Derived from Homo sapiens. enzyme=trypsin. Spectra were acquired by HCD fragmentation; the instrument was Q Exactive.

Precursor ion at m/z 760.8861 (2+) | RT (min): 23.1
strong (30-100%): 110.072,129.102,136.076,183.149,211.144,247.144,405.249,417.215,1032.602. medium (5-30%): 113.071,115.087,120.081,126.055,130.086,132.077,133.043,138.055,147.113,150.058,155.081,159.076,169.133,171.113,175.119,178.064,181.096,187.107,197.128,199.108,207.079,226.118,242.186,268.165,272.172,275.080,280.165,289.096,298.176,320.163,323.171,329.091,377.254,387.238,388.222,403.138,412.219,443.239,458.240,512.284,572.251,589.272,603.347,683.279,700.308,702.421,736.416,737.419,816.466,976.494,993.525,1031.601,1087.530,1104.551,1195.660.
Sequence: KIYPTVNC[+57.0215]QPLGM
Probability correct: 99%
Mods: carbamidomethylation on C8
Theoretical neutral mass: 1519.7527 Da
Error: +3.2 ppm
Share of listed intensity explained: 40%
Backbone bonds with an ion: 10 of 12
Organism: Homo sapiens
Measured neutral mass: 1519.758 Da
Residues whose order the peaks leave open: K1-I2, P4-T5
Identified fragments: 133.043 [imm(C(cam))], 136.076 [imm(Y)], 150.058 [y(1)], 207.079 [y(2)], 242.186 [b(2)], 268.165 [internal PLG], 280.165 [internal PTV-18], 298.176 [internal PTV], 320.163 [y(3)], 377.254 [a(3)], 387.238 [b(3)-18], 388.222 [b(3)-17], 403.138 [internal NC[+57.0215]Q], 405.249 [b(3)], 412.219 [internal PTVN], 417.215 [y(4)], 572.251 [internal PTVNC[+57.0215]], 603.347 [b(5)], 700.308 [internal PTVNC[+57.0215]Q], 702.421 [b(6)], 816.466 [b(7)], 976.494 [b(8)], 1087.530 [b(9)-17], 1104.551 [b(9)]